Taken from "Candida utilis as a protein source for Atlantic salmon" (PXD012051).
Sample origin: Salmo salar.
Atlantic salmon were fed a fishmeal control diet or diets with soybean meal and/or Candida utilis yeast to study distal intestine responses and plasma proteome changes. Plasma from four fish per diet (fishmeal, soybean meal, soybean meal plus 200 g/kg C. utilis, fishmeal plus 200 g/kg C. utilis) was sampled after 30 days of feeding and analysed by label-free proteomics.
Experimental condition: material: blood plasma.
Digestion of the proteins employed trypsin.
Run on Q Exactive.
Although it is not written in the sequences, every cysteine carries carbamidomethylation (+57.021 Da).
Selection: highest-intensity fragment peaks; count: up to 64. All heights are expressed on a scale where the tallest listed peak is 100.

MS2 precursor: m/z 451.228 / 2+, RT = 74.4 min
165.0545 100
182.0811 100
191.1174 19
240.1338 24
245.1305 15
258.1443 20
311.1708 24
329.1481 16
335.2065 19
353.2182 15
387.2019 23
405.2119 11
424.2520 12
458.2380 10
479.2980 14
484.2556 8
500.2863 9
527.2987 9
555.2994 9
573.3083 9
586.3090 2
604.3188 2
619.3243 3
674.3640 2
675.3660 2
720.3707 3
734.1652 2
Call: EKLMAFY
Reliability: probable
Formula: C43H64N8O11S | Calculated mass: 900.4415 Da | Share of listed intensity explained: 45% | Cleavages seen: 3 of 6 | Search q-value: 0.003 | Taxon: Salmo salar | Peptide ends: one end was not made by the enzyme | Order not shown by the fragments: E1-K2, L3-A5
Peak annotations: y1 182.0811; b2-18 240.1338; internal-LM 245.1305; b2 258.1443; y2 329.1481; b3-18 353.2182; b4-18 484.2556; b5-18 555.2994; b5 573.3083; b6 720.3707